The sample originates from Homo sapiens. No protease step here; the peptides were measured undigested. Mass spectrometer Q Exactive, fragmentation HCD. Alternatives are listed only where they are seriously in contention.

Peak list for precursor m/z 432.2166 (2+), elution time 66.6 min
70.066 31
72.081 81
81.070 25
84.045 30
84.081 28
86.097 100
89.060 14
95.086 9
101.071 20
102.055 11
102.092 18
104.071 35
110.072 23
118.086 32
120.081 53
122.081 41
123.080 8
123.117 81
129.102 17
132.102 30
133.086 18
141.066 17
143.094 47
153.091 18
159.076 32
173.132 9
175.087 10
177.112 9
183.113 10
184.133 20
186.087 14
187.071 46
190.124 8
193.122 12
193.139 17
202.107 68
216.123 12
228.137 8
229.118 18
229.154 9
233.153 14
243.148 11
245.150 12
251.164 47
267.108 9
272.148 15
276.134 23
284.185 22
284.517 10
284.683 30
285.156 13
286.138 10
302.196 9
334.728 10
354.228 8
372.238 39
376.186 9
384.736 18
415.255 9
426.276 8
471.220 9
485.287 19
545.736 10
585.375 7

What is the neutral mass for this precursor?
M = (m/z − 1.00728) × 2 = 862.419 Da.

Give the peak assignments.
118.086 → y1+ +V
187.071 → b2+ +GE
286.138 → b3+ +V
471.220 → b5+ +GQ
228.137 → y2-H2O+
229.118 → y2-NH3+
376.186 → y3-NH3+
159.076 → a2+
72.081 → V immonium
84.045 → E-H2O immonium
101.071 → Q immonium
102.055 → E immonium
120.081 → F immonium

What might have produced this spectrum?
GEVGQFQV (85%)

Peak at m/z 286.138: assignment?
Peak m/z 286.138 -> b3+: the first 3 residues (GEV), charge 1+.

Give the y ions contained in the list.
y1.

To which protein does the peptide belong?
Filamin-A (FLNA, P21333), residues 1176 to 1183.